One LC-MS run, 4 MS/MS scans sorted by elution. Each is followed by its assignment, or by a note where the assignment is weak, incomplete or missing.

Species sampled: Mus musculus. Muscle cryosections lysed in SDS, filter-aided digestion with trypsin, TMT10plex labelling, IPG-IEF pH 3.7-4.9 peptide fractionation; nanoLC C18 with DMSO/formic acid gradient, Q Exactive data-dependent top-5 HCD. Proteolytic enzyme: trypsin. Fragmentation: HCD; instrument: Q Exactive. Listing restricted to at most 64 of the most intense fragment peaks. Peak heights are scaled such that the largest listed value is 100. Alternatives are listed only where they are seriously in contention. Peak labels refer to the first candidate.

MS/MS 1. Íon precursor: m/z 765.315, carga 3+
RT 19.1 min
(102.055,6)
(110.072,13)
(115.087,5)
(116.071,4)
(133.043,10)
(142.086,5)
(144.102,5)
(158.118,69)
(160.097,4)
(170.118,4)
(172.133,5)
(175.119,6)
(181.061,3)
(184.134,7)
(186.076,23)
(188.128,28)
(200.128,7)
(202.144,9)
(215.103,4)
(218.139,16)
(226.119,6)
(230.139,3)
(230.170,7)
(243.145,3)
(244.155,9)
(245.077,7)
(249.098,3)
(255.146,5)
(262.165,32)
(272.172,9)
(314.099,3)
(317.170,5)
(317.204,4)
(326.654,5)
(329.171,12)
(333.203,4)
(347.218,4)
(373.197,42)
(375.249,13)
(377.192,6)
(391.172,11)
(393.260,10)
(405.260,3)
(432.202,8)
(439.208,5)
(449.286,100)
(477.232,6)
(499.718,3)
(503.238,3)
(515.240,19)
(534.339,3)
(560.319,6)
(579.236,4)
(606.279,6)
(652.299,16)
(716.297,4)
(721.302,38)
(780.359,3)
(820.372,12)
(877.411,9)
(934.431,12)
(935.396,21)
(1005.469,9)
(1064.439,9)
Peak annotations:
* 175.12 = y1 +R
* 272.17 = y2 +P
* 432.20 = y3 +C[+57.0215]
* 579.24 = y4 +M[+15.9949]
* 716.30 = y5 +H
* 499.72 = y8++ +GPQ
* 317.20 = b1 +[+229.1629]-S
* 477.23 = b2 +C[+57.0215]
* 606.28 = b3 +E
* 721.30 = b4 +D
* 820.37 = b5 +V
* 935.40 = b6 +D
* 1064.44 = b7 +E
* 255.15 = y2-NH3
* 515.24 = y4-CH4SO
* 652.30 = y5-CH4SO
* 780.36 = y6-CH4SO
* 877.41 = y7-CH4SO
* 934.43 = y8-CH4SO
* 1005.47 = y9-CH4SO
* 226.12 = internal-AGP
* 102.06 = E immonium
* 110.07 = H immonium
* 133.04 = C(cam) immonium
* 230.17 = whole tag
ID: [+229.1629]-SC[+57.0215]EDVDEC[+57.0215]AGPQHM[+15.9949]C[+57.0215]PR picked at isotope +1, very high
Monoisotopic mass: 2291.9231 Da | Explained intensity: 33% | Backbone bonds with an ion: 13 of 16 | Neutral mass: 2292.923 Da (M+1 peak)

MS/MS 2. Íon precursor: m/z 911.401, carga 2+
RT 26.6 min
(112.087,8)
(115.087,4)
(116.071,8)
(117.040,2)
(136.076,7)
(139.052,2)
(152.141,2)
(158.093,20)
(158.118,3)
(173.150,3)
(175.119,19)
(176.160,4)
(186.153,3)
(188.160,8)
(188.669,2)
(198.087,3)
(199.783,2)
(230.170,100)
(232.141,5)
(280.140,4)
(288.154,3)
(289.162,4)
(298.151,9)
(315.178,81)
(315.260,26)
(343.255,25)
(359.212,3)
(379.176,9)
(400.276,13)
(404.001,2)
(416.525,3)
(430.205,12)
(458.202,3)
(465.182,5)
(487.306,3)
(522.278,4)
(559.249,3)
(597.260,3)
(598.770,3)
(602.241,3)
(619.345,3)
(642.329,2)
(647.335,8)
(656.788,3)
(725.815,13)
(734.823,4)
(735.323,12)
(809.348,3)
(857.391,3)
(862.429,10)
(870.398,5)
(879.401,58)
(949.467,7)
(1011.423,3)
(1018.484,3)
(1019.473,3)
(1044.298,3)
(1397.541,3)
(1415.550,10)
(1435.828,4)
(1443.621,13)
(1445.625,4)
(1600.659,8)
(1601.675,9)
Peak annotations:
* 175.12 = y1 +R
* 232.14 = y2 +G
* 379.18 = y3 +M[+15.9949]
* 343.26 = b1 +[+229.1629]-I
* 400.28 = b2 +G
* 487.31 = b3 +S
* 647.34 = b4 +C[+57.0215]
* 862.43 = b6 +TN
* 949.47 = b7 +S
* 1443.62 = b11
* 158.09 = y1-NH3
* 315.18 = y3-CH4SO
* 430.21 = y4-CH4SO
* 559.25 = y5-CH4SO
* 809.35 = y7-CH4SO
* 1415.55 = y13-CH4SO
* 1018.48 = b8-H2O
* 1019.47 = b8-NH3
* 315.26 = a1
* 619.35 = a4
* 879.40 = parent-CH4SO++
* 112.09 = R-NH3 immonium
* 136.08 = Y immonium
* 230.17 = whole tag
ID: [+229.1629]-IGSC[+57.0215]TNSSYEDM[+15.9949]GR, very high
Monoisotopic mass: 1820.7872 Da | Explained intensity: 72% | Backbone bonds with an ion: 9 of 13 | Neutral mass: 1820.787 Da

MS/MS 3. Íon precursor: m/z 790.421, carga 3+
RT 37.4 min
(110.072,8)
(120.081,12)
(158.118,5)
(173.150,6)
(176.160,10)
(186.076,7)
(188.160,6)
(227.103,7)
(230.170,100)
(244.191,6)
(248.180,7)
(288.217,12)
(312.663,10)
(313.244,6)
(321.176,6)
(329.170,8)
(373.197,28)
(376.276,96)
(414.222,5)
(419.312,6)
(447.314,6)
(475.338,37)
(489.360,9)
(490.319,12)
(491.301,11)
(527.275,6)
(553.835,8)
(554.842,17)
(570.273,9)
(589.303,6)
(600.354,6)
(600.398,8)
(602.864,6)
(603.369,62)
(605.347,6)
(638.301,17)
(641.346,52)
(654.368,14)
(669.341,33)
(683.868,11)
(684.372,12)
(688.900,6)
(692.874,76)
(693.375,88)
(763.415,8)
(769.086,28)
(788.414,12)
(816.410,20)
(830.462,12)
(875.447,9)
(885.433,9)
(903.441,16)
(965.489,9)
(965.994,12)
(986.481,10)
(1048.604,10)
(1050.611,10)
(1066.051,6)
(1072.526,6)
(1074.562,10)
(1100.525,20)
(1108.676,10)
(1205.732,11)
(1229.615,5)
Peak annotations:
* 376.28 = y1 +K[+229.1629]
* 491.30 = y2 +D
* 654.37 = y3 +Y
* 1108.68 = y5 +PK[+229.1629]
* 554.84 = y5++
* 1205.73 = y6 +P
* 603.37 = y6++
* 570.27 = b3 +[+229.1629]-DD[-18.0106]Q
* 669.34 = b4 +V
* 816.41 = b5 +F
* 903.44 = b6 +S
* 885.43 = b6-H2O
* 986.48 = b7-CH4SO
* 1100.53 = b8-CH4SO
* 414.22 = a2
* 641.35 = a4
* 788.41 = a5
* 875.45 = a6
* 769.09 = parent-CH4SO+++
* 830.46 = internal-PPK[+229.1629]YD
* 120.08 = F immonium
* 230.17 = whole tag
ID: [+229.1629]-DD[-18.0106]QVFSM[+15.9949]NPPK[+229.1629]YDK[+229.1629], low; else [+229.1629]-D[-18.0106]DQVFSM[+15.9949]NPPK[+229.1629]YDK[+229.1629], low
These differ only in where the modification sits.
Neutral mass: 2368.241 Da

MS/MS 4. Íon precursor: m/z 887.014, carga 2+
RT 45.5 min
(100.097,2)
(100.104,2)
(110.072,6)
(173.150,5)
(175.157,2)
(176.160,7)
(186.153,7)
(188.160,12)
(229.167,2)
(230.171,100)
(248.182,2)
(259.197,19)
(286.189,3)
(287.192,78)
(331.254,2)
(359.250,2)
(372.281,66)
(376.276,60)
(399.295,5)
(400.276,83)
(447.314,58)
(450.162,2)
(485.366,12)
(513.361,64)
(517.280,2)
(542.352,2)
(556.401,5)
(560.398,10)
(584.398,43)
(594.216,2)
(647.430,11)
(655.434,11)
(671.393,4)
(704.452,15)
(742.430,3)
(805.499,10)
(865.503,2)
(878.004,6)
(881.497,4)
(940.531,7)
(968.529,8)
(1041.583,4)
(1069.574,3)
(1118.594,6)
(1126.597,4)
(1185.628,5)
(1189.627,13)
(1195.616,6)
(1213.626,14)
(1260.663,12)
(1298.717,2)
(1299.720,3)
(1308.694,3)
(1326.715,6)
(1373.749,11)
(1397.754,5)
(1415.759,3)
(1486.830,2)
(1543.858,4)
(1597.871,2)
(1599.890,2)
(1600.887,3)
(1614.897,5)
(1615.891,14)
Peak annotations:
* 376.28 = y1 +K[+229.1629]
* 447.31 = y2 +A
* 560.40 = y3 +I
* 647.43 = y4 +S
* 704.45 = y5 +G
* 805.50 = y6 +T
* 1118.59 = y9 +D[-18.0106]ES
* 1189.63 = y10 +A
* 1260.66 = y11 +A
* 1373.75 = y12 +L
* 1486.83 = y13 +I
* 287.19 = b1 +[+229.1629]-G
* 400.28 = b2 +I
* 513.36 = b3 +L
* 584.40 = b4 +A
* 655.43 = b5 +A
* 881.50 = b7 +D[-18.0106]E
* 968.53 = b8 +S
* 1069.57 = b9 +T
* 1126.60 = b10 +G
* 1213.63 = b11 +S
* 1326.72 = b12 +I
* 1397.75 = b13 +A
* 359.25 = y1-NH3
* 1195.62 = b11-H2O
* 1308.69 = b12-H2O
* 259.20 = a1
* 372.28 = a2
* 485.37 = a3
* 556.40 = a4
* 940.53 = a8
* 1041.58 = a9
* 1185.63 = a11
* 1298.72 = a12
* 878.00 = parent-H2O++
* 230.17 = whole tag
* 1299.72 = a12 isotope
ID: [+229.1629]-GILAAD[-18.0106]ESTGSIAK[+229.1629], moderate; else [+229.1629]-GILAADE[-18.0106]STGSIAK[+229.1629], very low; else [+229.1629]-GILAADES[-18.0106]TGSIAK[+229.1629], very low
These differ only in where the modification sits.
Neutral mass: 1772.013 Da